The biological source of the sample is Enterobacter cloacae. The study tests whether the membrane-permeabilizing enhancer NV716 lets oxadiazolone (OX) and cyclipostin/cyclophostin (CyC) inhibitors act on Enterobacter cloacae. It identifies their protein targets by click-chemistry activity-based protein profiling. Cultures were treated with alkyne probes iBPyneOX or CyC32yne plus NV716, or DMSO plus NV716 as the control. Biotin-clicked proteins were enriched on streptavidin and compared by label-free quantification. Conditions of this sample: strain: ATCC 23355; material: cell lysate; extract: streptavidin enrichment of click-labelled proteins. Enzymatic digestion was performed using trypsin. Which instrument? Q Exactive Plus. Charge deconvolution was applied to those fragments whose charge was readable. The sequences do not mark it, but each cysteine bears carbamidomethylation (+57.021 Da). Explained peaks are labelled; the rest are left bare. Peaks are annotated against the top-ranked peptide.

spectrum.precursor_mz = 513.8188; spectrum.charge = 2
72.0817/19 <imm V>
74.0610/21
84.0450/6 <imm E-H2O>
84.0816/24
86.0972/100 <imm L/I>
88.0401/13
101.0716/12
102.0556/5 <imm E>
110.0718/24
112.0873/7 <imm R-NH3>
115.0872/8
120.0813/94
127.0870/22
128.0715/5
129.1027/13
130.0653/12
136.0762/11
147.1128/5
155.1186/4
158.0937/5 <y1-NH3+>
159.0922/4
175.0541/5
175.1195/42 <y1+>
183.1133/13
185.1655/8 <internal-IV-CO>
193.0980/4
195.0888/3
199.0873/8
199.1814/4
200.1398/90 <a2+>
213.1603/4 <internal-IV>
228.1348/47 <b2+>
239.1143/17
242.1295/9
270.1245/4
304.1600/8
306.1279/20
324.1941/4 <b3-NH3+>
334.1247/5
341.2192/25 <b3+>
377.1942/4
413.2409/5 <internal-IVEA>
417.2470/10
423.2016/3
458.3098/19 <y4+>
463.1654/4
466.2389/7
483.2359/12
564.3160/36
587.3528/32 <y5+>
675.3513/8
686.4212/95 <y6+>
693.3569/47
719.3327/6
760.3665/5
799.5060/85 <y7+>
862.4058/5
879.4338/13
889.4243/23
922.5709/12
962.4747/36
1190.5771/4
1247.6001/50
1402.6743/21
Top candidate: NLIVEAIVR, almost certain, 99%
Molecular formula: C46H83N13O13
Theoretical neutral mass: 1025.6233 Da
Mass error: -0.3 ppm
Backbone bonds with an ion: 5 of 8
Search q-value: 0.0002
Protein match: RNA-binding protein YhbY (TUM16652_11180, A0A157KXV3)
Residues: 73-81
Protein's organism: Enterobacter cloacae
Order taken from the database: N1-L2, A6-V8